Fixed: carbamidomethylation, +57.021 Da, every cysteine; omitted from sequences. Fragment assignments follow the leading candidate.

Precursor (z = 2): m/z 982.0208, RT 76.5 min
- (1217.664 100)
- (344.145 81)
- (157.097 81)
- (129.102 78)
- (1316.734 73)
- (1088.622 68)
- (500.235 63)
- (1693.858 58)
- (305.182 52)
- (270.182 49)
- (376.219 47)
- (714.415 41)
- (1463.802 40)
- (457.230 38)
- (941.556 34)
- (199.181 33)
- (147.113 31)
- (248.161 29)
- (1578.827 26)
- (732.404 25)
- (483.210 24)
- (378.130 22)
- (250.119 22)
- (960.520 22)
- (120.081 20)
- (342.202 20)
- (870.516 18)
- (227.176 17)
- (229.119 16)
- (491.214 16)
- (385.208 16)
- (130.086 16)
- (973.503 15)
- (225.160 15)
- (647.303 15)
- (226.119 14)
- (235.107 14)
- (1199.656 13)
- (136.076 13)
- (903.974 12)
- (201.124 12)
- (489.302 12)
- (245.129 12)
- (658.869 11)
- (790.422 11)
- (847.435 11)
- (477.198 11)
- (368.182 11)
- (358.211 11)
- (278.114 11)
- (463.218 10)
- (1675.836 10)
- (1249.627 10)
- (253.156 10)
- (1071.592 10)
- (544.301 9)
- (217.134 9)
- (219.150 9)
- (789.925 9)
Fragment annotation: 147.113 (y1+); 248.161 (y2+); 305.182 (y3+); 376.219 (y4+); 489.302 (y5+); 714.415 (y7+); 870.516 (y8+); 941.556 (y9+); 1088.622 (y10+); 1217.664 (y11+); 1316.734 (y12+); 658.869 (y12++); 1463.802 (y13+); 732.404 (y13++); 1578.827 (y14+); 789.925 (y14++); 1693.858 (y15+); 847.435 (y15++); 903.974 (y16++); 157.097 (b1+); 270.182 (b2+); 385.208 (b3+); 500.235 (b4+); 647.303 (b5+); 1249.627 (b10+); 130.086 (y1-NH3+); 358.211 (y4-H2O+); 1071.592 (y10-NH3+); 1199.656 (y11-H2O+); 1675.836 (y15-H2O+); 129.102 (a1+); 973.503 (prec-NH3++); 201.124 (int(ID-CO)); 226.119 (int(PQ)); 229.119 (int(ID)); 344.145 (int(IDD)); 378.130 (int(DDF)); 477.198 (int(DDFV)); 491.214 (int(IDDF)); 120.081 (imm F); 790.422 (y14++ 13C)
Top hit: [Carbamyl]-LIDDFVEFARPQIAGTK
Assignment confidence: high, 99%
Lower-ranked matches: n/a
Chemical formula: C89H139N23O27 | Calculated mass: 1962.0211 Da | Protein match: DCN1-like protein 1 (DCUN1D1, Q96GG9) | Location: 239-255 | Neutral mass: 1962.027 Da | Order not shown by the fragments: P11-Q12

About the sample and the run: The sample comes from Homo sapiens. Sample conditions: clinical group: histologically normal; time: adult; material: monocytes; extract: basic reversed-phase peptide fractionation; method: basic reversed-phase fractionation, LTQ Orbitrap Elite; fraction: 02. Fragmentation by HCD.